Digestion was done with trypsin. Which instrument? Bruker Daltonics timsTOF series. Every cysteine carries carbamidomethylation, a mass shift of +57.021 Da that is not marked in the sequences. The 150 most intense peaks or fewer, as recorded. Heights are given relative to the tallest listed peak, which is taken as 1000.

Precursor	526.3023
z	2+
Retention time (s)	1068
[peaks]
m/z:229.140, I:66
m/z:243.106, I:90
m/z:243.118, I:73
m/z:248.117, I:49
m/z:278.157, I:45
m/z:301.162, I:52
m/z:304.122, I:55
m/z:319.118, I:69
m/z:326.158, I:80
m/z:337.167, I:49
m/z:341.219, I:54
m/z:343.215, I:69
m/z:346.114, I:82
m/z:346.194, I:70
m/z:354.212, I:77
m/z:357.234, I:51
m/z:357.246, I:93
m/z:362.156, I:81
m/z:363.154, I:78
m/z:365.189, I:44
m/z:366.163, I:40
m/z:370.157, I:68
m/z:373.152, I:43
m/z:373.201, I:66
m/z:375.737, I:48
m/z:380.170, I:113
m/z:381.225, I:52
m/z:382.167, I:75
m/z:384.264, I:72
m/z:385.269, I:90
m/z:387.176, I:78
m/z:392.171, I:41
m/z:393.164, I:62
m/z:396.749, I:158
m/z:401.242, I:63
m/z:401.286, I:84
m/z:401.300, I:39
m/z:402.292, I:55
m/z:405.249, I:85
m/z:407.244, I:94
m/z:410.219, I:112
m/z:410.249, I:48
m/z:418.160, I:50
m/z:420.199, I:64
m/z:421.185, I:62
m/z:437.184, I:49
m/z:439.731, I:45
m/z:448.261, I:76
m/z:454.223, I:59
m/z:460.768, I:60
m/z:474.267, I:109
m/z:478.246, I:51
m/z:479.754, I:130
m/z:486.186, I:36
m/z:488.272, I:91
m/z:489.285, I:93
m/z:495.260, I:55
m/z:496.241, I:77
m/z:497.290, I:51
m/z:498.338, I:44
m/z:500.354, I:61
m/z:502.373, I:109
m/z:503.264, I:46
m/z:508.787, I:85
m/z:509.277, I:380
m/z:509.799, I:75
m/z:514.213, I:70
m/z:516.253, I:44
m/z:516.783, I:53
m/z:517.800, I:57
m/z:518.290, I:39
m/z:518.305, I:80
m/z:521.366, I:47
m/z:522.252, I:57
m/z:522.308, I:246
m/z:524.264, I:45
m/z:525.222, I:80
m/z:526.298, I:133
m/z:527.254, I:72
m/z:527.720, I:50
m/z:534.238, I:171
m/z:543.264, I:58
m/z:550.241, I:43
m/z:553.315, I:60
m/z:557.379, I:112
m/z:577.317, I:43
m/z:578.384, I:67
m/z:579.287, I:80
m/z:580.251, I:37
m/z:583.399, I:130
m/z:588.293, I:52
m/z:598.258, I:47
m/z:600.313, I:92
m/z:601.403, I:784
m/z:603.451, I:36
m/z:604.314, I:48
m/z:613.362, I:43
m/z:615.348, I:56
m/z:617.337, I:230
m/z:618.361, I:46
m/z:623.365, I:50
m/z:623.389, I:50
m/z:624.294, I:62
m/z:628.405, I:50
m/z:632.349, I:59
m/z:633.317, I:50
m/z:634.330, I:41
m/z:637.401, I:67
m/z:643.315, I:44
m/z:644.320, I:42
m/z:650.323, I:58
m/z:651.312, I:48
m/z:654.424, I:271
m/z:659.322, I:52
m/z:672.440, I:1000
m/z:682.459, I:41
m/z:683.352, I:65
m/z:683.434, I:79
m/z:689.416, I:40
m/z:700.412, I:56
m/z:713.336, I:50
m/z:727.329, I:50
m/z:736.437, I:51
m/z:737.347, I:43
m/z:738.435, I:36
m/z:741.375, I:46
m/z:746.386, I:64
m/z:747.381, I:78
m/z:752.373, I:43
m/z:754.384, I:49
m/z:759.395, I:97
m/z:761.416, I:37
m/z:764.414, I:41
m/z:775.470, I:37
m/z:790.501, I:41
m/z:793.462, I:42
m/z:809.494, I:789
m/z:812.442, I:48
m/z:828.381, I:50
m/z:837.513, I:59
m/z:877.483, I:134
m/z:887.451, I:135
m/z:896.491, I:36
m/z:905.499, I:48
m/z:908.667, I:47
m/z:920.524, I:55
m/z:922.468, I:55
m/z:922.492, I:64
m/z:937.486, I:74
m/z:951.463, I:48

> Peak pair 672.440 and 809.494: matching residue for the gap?
The gap comes to 137.054. The residue that fits is histidine (H), residue mass 137.059.

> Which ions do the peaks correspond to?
[(401.29, "y(3) +LIR"), (500.35, "y(4) +V"), (601.40, "y(5) +T"), (672.44, "y(6) +A"), (809.49, "y(7) +H"), (405.25, "y(7)²⁺"), (243.11, "b(2) +NQ"), (380.17, "b(3) +H"), (651.31, "b(6) +ATV"), (326.16, "b(6)²⁺"), (764.41, "b(7) +L"), (877.48, "b(8) +I"), (384.26, "y(3)-NH3"), (583.40, "y(5)-H2O"), (654.42, "y(6)-H2O"), (920.52, "y(8)-NH3"), (460.77, "y(8)-NH3²⁺"), (362.16, "b(3)-H2O"), (534.24, "b(5)-H2O"), (633.32, "b(6)-H2O"), (746.39, "b(7)-H2O"), (747.38, "b(7)-NH3"), (517.80, "prec-NH3²⁺"), (526.30, "prec²⁺")]

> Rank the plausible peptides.
NQHATVLIR
ID confidence: firm